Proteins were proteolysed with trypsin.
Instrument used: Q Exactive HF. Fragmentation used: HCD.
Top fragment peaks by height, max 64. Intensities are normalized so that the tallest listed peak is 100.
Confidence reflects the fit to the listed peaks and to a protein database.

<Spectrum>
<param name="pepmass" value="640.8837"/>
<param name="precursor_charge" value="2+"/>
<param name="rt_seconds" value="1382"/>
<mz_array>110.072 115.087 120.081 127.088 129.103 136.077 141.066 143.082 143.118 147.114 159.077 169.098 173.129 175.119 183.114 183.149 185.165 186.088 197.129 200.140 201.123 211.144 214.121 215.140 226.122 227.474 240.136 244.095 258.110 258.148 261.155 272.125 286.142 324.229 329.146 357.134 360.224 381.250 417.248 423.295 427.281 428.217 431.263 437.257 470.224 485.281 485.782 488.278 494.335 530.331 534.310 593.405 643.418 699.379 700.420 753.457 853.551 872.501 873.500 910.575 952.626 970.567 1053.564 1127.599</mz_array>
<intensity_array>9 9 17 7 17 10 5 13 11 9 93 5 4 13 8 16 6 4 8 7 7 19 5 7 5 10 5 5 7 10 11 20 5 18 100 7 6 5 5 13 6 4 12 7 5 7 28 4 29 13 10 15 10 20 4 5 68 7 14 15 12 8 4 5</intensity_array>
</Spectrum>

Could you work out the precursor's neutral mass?
By the relation M = (m/z − 1.00728) × 2, M is 1279.753 Da.

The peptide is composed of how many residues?
12 residues in total.

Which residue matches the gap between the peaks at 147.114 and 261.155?
The peaks are 114.041 apart, matching asparagine (N) with residue mass 114.043.

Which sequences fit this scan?
#1 AAE[Carbamidomethyl]VPIIVAVNK	85%
#2 [Carbamidomethyl]-AAEVPIIVAVNK	5%

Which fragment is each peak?
115.087  a2
129.103  y1-H2O
143.082  b2
147.114  y1
261.155  y2
324.229  PII internal
329.146  b3
360.224  y3
423.295  VPII internal
427.281  y8++
428.217  b4
431.263  y4
494.335  PIIVA internal
530.331  y5
593.405  PIIVAV internal
643.418  y6
853.551  y8
952.626  y9

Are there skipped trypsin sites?
No site was missed.